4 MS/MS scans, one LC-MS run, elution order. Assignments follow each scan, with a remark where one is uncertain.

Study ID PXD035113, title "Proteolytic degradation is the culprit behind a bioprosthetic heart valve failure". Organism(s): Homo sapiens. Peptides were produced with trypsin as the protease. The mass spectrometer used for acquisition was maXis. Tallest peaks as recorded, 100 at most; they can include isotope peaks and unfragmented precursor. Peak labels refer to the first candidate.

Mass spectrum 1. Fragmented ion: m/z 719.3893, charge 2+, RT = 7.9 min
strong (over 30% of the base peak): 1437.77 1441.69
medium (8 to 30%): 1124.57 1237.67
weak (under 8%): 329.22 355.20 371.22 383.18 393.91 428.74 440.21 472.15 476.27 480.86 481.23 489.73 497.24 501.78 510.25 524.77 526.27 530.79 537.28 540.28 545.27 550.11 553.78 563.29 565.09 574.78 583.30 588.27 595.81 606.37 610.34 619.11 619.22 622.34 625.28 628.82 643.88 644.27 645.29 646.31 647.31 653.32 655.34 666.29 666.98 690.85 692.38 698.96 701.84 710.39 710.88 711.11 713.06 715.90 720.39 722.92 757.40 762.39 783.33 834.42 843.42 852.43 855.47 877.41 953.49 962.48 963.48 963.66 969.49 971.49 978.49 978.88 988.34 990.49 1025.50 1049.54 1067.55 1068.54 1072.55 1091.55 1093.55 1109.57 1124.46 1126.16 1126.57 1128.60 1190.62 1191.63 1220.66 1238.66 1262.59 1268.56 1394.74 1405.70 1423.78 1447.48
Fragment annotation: {"476.27": "y4", "855.47": "y7 +GH(cam)K", "1067.55": "y9 +PD", "1124.57": "y10 +G", "1237.67": "y11 +I", "371.22": "b4", "583.30": "b6 +PD", "834.42": "b8 +GH(cam)", "1091.55": "b10 +KE", "1190.62": "b11 +V", "595.81": "b11²⁺", "329.22": "y3-H2O", "1049.54": "y9-H2O", "553.78": "y10-H2O²⁺", "537.28": "b10-H2O²⁺", "710.39": "precursor-H2O²⁺", "1437.77": "precursor", "1191.63": "b11 iso1"}
Best hit: TVIGPDGH(cam)KEVTK (45%); TVIGPDGHK(cam)EVTK (25%)
The peaks do not settle the modification site.

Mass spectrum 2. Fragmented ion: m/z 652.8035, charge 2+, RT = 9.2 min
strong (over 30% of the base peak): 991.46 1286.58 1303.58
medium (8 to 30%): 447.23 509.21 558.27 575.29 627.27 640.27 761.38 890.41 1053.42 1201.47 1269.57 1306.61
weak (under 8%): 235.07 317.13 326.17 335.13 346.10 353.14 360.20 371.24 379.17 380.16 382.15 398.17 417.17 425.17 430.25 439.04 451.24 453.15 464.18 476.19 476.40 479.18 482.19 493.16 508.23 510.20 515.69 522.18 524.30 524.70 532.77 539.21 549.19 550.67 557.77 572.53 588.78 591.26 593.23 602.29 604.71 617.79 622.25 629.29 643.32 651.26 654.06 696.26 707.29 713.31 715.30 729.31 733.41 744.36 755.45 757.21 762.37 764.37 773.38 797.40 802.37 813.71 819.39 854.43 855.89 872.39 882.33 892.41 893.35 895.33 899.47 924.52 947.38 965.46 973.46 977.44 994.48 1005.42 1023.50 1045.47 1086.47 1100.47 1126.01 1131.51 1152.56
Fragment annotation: {"360.20": "y3 +GQR", "447.23": "y4 +S", "575.29": "y5 +Q", "761.38": "y6 +W", "890.41": "y7 +E", "991.46": "y8 +T", "558.27": "y5-NH3", "872.39": "y7-H2O", "973.46": "y8-H2O", "398.17": "b3-NH3"}
Best hit: (cam)-QQTEWQSGQR (65%)

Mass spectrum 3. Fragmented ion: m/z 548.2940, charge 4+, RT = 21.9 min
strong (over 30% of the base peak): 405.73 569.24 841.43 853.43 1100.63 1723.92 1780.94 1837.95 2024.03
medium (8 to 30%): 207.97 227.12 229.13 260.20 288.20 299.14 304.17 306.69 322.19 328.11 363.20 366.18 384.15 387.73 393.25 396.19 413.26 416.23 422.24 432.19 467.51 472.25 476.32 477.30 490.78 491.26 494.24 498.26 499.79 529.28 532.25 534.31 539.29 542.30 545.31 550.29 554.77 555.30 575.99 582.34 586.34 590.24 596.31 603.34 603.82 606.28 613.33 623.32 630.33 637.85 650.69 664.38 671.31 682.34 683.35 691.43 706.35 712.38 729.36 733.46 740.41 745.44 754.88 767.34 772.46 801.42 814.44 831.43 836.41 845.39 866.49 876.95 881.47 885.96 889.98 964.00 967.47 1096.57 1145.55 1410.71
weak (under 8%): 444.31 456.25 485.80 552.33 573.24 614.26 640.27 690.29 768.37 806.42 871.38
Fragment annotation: {"306.69": "y5²⁺", "490.78": "y8²⁺ +RPD", "555.30": "y9²⁺ +E", "1723.92": "y15", "1780.94": "y16 +G", "1837.95": "y17 +G", "613.33": "y17³⁺", "768.37": "b9", "881.47": "b10 +L", "806.42": "y7-H2O"}
Best hit: APPSGGPGFLSIERPDSRPPR (50%)

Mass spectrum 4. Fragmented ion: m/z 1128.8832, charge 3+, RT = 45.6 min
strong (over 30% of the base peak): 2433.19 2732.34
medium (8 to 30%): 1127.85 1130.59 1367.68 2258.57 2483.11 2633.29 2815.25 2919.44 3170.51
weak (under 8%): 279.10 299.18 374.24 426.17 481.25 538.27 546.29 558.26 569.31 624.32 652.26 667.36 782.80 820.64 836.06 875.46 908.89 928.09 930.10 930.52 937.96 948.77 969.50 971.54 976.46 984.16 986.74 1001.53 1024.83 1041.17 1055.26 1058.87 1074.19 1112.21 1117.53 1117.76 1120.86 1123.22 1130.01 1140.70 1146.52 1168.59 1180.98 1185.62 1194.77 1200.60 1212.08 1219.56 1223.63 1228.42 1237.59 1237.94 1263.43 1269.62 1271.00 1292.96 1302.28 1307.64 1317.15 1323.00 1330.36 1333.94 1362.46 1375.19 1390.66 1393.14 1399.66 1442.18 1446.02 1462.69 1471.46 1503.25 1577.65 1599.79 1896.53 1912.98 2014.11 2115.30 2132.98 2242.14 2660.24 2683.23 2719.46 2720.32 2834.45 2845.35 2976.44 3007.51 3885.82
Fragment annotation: {"1599.79": "y13", "2633.29": "y22", "1317.15": "y22²⁺", "1390.66": "y23²⁺ +F", "1307.64": "b11", "2242.14": "b20", "1200.60": "y20-H2O²⁺"}
Best hit: WMKASFTNVIETQFTVSGLTEDQRYEFR selected as M+1 (50%)